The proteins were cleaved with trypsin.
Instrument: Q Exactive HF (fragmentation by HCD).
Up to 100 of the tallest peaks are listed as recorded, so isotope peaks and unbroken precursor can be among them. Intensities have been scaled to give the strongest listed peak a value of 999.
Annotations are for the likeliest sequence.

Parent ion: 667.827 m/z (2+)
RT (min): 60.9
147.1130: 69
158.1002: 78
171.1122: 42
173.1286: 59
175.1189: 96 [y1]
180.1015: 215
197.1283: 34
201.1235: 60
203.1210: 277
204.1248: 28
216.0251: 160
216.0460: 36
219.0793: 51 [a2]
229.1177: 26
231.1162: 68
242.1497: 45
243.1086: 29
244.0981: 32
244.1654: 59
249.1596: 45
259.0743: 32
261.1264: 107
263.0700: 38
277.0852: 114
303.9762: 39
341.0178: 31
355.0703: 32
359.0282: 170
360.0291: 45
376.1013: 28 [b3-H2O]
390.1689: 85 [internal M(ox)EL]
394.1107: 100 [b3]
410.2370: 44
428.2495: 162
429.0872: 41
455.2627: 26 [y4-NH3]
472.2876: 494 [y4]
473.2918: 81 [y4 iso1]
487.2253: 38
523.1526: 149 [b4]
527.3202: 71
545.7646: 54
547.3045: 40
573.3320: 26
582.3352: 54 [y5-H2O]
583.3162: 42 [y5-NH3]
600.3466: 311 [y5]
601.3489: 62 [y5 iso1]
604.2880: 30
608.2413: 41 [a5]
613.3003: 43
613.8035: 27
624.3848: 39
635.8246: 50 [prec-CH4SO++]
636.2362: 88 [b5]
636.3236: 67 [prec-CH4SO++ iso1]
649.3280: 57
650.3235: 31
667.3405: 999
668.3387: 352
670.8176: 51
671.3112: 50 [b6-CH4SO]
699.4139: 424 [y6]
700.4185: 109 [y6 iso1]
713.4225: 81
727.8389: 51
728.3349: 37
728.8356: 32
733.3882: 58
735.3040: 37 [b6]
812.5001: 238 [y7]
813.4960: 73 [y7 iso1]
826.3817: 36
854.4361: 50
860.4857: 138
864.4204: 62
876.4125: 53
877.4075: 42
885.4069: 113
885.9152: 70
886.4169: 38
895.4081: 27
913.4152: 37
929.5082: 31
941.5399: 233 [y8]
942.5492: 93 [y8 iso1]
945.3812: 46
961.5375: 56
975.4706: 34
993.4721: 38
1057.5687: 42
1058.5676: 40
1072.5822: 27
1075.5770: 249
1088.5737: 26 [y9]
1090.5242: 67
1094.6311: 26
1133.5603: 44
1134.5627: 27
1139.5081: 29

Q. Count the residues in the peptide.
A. It contains 11 residues.

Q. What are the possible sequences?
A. DMM(ox)ELVQPSIR - very likely, 90%; alternatively DM(ox)MELVQPSIR - long shot, 5%
Too few site-determining ions to place the modification firmly.
Probable co-eluting peptide: DNTRPGANSPEMWSEAIK (3+), giving 147.1130 y1 | 487.2253 b4 | 547.3045 y5 | 733.3882 y6 | 826.3817 b8 | 913.4152 b9 | 993.4721 y8 | 1090.5242 y9 | 1139.5081 b11